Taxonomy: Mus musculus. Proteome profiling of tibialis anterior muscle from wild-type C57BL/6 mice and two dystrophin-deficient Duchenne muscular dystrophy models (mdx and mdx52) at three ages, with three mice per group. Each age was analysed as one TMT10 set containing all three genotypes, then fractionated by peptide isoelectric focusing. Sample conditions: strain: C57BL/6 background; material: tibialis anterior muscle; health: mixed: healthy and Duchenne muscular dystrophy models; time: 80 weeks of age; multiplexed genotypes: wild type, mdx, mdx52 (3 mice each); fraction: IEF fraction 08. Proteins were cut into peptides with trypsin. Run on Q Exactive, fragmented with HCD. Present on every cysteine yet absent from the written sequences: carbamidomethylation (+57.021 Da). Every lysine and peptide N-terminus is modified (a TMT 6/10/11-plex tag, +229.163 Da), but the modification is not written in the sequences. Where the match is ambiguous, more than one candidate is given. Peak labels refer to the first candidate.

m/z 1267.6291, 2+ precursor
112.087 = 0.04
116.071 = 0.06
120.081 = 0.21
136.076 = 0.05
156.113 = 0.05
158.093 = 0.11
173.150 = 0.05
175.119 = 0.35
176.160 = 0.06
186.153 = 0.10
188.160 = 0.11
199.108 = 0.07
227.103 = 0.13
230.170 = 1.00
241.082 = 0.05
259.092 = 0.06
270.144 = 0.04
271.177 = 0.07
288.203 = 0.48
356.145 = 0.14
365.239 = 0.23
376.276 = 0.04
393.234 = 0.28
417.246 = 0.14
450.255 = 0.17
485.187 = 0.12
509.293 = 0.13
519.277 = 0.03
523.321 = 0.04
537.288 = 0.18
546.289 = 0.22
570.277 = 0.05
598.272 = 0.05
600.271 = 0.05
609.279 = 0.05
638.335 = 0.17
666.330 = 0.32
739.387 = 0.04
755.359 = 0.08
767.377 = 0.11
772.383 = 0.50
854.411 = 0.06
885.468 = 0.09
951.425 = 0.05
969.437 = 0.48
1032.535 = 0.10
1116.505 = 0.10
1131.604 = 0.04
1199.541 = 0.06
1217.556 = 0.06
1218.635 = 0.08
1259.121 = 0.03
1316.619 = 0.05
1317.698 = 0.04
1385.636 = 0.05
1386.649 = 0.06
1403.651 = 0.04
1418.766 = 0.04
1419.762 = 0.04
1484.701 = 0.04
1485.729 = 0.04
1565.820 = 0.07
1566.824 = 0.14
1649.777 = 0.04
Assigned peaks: y1 +R (175.119) | y2 +L (288.203) | y3 +E (417.246) | y4 +E (546.289) | y6 +PE (772.383) | y7 +I (885.468) | y8 +F (1032.535) | y9 +V (1131.604) | y10 +S (1218.635) | y11 +V (1317.698) | y12 +T (1418.766) | y13 +F (1565.820) | b1 +Y (393.234) | b2 +G (450.255) | b3 +S (537.288) | b4 +E (666.330) | b5 +T (767.377) | b6 +S (854.411) | b7 +D (969.437) | b8 +F (1116.505) | b9 +T (1217.556) | b10 +V (1316.619) | b11 +S (1403.651) | b13 +VF (1649.777) | y1-NH3 (158.093) | y2-NH3 (271.177) | y6-NH3 (755.359) | b3-H2O (519.277) | b7-H2O (951.425) | b9-H2O (1199.541) | b11-H2O (1385.636) | b12-H2O (1484.701) | a1 (365.239) | a3 (509.293) | a4 (638.335) | a5 (739.387) | p-NH3++ (1259.121) | internal-PE-CO (199.108) | internal-PE (227.103) | internal-EE-H2O (241.082) | internal-EE (259.092) | internal-PEE (356.145) | internal-PEEE (485.187) | internal-PEEEL (598.272) | imm(R-NH3) (112.087) | imm(F) (120.081) | imm(Y) (136.076) | cleaved tag (230.170) | b11-H2O M+1 (1386.649) | y12 M+1 (1419.762)
Rank 1: YGSETSDFTVSVFIPEEELR (99%)
Chemical formula: C111[13C]4H173N24[15N]O39; Monoisotopic mass: 2533.2427 Da; Intensity explained: 89%; Taxon: Mus musculus; Measured neutral mass: 2533.244 Da; Order not shown by the fragments: P15-E16